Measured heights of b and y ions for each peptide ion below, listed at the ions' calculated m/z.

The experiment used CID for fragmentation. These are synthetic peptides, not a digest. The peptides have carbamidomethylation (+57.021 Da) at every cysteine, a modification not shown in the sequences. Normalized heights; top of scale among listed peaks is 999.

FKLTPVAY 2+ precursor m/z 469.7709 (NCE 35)
182.0812 539 y1
253.1183 400 y2
276.1707 170 b2
343.7154 30 b6^2+
379.2340 220 b7^2+
389.2547 70 b3
449.2395 959 y4
490.3024 789 b4
550.2871 110 y5
587.3552 10 b5
663.3712 160 y6
686.4236 549 b6
757.4607 999 b7
791.4662 10 y7

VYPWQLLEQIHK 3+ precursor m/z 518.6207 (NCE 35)
263.1390 70 b2
646.3615 999 y10^2+
727.8932 20 y11^2+

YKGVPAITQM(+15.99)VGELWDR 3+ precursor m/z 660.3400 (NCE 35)
290.1459 60 y2
292.1656 20 b2
295.1583 10 y4^2+
365.2183 20 b7^2+
388.1903 10 y6^2+
415.7422 30 b8^2+
437.7245 40 y7^2+
448.2554 280 b4
476.2252 200 y3
479.7715 20 b9^2+
511.2422 80 y8^2+
545.3082 40 b5
553.2892 250 b10^2+
575.2715 90 y9^2+
589.3093 280 y4
602.8234 280 b11^2+
616.3453 80 b6
625.7953 320 y10^2+
631.3341 100 b12^2+
682.3373 50 y11^2+
695.8554 140 b13^2+
717.8559 30 y12^2+
718.3519 100 y5
729.4294 220 b7
752.3974 130 b14^2+
766.3823 999 y13^2+
775.3734 509 y6
830.4771 50 b8
844.4272 70 y15^2+
845.4371 130 b15^2+
874.4418 190 y7
902.9506 80 b16^2+
958.5356 50 b9
1021.4772 90 y8
1105.5710 20 b10
1149.5358 20 y9
1250.5834 10 y10

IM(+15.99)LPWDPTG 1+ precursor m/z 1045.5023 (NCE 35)
374.2108 170 b3
389.1667 40 y4
657.3429 100 b5
672.2988 749 y6
772.3698 999 b6
785.3828 450 y7
869.4226 10 b7
932.4182 20 y8
970.4703 270 b8